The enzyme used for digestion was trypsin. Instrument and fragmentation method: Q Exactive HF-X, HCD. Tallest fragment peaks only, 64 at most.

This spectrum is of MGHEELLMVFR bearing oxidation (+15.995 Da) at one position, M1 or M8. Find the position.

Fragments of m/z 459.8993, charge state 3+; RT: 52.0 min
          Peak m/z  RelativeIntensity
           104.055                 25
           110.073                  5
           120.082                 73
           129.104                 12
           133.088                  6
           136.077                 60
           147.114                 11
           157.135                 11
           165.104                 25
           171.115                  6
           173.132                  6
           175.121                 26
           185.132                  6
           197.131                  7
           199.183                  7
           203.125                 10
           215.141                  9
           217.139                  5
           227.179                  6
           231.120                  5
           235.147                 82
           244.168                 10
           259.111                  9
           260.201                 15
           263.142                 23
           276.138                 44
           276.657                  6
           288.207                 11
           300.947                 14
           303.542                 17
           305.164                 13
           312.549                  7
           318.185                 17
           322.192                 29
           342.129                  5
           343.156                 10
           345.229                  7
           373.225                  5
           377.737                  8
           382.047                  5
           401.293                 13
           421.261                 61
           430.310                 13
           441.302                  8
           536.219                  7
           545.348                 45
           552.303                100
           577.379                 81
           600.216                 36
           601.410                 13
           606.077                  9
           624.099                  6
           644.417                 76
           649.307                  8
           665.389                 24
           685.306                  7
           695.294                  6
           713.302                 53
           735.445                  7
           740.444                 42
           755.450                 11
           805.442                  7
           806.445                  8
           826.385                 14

The assignment to M1 agrees with y4 at 552.303, b5 at 600.216 and b6 at 713.302, while the assignment to M8 does not. The site is M1, and the peptide is written M[Oxidation]GHEELLMVFR.

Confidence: 0.99
What each peak is:
ion	m/z
y1	175.121
y2	322.192
y3	421.261
y4	552.303
y4^2	276.657
y5	665.389
b3	342.129
b5	600.216
b6	713.302
b7	826.385
y2-NH3	305.164
b5-CH4SO	536.219
b6-H2O	695.294
a6	685.306
imm(M)	104.055
imm(H)	110.073
imm(F)	120.082